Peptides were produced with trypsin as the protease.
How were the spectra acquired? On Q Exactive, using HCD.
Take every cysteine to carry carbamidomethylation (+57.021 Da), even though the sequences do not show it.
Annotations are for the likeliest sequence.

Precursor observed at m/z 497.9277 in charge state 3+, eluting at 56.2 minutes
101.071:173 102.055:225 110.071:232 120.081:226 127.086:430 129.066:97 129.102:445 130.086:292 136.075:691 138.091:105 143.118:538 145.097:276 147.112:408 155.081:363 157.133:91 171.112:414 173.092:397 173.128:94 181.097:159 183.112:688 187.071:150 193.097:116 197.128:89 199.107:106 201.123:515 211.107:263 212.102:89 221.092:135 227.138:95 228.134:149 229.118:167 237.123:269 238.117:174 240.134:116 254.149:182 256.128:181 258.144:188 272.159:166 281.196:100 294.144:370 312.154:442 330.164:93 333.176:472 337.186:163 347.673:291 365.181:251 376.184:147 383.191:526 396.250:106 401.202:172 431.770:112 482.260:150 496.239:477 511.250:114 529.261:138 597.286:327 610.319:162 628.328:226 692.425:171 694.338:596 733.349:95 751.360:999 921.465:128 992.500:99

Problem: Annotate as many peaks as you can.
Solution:
751.360 → y7
136.075 → imm(Y)
694.338 → y6
143.118 → AV-CO internal
383.191 → b4-H2O
201.123 → a2
496.239 → y4
333.176 → y3
129.102 → y1-H2O
312.154 → b3-H2O
127.086 → GP-CO internal
171.112 → AV internal
147.112 → y1
173.092 → TA internal
155.081 → GP internal
597.286 → y5
130.086 → y1-NH3
347.673 → y6 2+
145.097 → TA-CO internal
211.107 → b2-H2O
628.328 → b7
102.055 → a1
258.144 → y2-H2O
254.149 → VTA-H2O internal
256.128 → GPT internal
238.117 → GPT-H2O internal
101.071 → AG-CO internal
401.202 → b4
229.118 → b2
272.159 → VTA internal
610.319 → b7-H2O
181.097 → PT-H2O internal
187.071 → GE internal
482.260 → b5-H2O
228.134 → VAG internal
376.184 → y7 2+
221.092 → YG internal
921.465 → y9
193.097 → YG-CO internal
199.107 → PT internal
992.500 → y10
129.066 → AG internal
733.349 → y7-H2O
330.164 → b3

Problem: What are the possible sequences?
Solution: EVTAVAGIGPTYGEK
Match confidence: high
Other candidates: none